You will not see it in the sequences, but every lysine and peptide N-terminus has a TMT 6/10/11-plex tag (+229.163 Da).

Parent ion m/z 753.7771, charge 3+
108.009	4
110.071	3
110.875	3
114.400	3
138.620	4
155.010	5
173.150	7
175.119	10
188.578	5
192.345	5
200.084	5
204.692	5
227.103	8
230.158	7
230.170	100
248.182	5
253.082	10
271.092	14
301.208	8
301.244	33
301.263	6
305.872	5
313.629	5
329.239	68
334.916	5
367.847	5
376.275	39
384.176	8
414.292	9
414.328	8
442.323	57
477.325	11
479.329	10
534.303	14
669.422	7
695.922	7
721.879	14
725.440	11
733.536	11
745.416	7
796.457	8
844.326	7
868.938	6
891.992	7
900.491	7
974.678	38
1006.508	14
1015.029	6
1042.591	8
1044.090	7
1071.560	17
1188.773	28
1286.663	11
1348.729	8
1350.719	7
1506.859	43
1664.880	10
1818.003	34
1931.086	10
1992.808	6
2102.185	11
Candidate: VLPESNSDVDQLKK
How sure: 99%
Mods: only the fixed ones
Formula: C91[13C]12H174N21[15N]3O31
Explained intensity: 56%
Cleavages seen: 8 of 13
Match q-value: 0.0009
Protein match: Protection of telomeres protein 1 (POT1, A0A8C0S2R4)
Neutral mass: 2258.309 Da
Assigned peaks: 230.17 cleaved tag, 329.24 b1, 442.32 b2, 376.28 y1, 974.68 y4, 1818.00 y12, 301.24 a1, 1188.77 y6, 1071.56 b8, 733.54 y2, 479.33 y4-17^2, 1931.09 y13, 414.33 a2, 796.46 y10^2, 227.10 PE internal, 695.92 y8^2

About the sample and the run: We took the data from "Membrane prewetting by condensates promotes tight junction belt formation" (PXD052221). Sample species: Canis lupus familiaris. The sample: strain: MDCK-II. Cleaved with trypsin. Mass spectrometer: Orbitrap Fusion Lumos.